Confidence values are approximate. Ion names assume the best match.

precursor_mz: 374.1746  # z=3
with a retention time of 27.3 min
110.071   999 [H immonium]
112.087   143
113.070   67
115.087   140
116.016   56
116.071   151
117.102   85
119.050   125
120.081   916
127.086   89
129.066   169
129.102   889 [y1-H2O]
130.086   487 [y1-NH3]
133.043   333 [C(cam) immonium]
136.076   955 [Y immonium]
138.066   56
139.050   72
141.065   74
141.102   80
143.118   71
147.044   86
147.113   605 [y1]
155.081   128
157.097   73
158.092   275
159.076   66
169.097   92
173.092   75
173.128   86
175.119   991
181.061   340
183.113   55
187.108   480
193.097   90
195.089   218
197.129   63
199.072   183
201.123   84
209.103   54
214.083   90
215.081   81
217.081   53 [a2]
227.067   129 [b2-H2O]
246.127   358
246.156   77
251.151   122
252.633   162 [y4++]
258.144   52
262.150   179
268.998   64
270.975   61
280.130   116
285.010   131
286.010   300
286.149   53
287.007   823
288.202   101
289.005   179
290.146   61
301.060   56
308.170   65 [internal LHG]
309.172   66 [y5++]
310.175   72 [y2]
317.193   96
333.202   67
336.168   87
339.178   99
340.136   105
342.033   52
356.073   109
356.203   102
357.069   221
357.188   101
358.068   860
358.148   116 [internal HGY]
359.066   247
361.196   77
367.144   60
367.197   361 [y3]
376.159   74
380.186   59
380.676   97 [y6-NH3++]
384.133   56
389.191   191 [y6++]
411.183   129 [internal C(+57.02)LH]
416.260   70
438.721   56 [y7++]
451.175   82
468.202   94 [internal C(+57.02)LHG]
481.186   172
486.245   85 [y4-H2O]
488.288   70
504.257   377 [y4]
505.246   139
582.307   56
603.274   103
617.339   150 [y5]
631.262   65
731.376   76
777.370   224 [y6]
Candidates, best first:
#1 EDVC(+57.02)LHGYK: firm, 99%
Formula: C48H73N13O16S; Bonds covered: 7 of 8; Protein: Twinfilin-1 (TWF1, A0A5F9CTW0)

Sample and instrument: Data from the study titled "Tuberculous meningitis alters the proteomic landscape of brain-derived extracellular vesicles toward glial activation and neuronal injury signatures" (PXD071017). The sample was prepared from Oryctolagus cuniculus. The sample: material: brain-derived extracellular vesicles. Enzyme: trypsin. Spectrometer: Orbitrap Exploris 240.